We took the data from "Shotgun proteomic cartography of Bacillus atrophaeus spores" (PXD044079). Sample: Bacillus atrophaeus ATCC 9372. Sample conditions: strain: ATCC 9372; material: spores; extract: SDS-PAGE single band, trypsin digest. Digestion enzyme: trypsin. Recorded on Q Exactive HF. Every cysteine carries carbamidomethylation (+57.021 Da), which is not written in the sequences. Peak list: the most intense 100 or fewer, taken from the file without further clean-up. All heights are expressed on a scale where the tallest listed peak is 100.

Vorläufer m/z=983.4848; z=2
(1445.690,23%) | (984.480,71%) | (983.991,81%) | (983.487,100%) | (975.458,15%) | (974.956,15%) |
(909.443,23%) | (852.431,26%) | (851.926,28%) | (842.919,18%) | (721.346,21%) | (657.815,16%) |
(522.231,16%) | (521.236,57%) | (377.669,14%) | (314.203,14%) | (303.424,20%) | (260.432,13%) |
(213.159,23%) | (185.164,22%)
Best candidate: LVTACDKQTVESIKENM
How sure: 90%
Modifications: only the fixed ones; Molecular formula: C81H140N22O30S2; Monoisotopic mass: 1964.9547 Da; Precursor mass error: +0.2 ppm; Explained intensity: 41%; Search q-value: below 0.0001; Precursor neutral mass: 1964.955 Da; Order not shown by the fragments: L1-V2, A4-E11, S12-I13, K14-E15, N16-M17
Ion assignments: 521.236 [y4], 721.346 [y6], 213.159 [b2], 314.203 [b3], 851.926 [b15++], 657.815 [b12-H2O++], 842.919 [b15-H2O++], 185.164 [a2], 974.956 [precursor-NH3++], 852.431 [b15++ isotope], 975.458 [precursor-NH3++ isotope]